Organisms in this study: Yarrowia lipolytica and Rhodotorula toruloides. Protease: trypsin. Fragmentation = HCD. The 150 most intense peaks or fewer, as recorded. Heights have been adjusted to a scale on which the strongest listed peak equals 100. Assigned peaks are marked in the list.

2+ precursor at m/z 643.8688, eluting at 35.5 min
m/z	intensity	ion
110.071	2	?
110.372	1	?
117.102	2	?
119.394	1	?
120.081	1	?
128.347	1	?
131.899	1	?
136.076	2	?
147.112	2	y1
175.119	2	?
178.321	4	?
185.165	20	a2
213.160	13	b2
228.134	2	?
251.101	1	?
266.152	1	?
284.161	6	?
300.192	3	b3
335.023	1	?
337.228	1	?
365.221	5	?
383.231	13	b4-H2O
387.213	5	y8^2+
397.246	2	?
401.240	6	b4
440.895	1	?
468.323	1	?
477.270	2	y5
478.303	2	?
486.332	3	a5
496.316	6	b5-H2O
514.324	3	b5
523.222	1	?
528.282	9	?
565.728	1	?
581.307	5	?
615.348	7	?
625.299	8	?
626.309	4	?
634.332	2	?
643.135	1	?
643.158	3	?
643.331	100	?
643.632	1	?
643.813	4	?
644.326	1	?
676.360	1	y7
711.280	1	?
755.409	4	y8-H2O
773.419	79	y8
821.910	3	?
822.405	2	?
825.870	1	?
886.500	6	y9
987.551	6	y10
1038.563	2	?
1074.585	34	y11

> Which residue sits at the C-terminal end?
K, that is, lysine.

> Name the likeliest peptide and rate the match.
{"VISTIPAQGTATK": "99%"}

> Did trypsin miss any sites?
There are none.

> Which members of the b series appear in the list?
b2, b3, b4 and b5.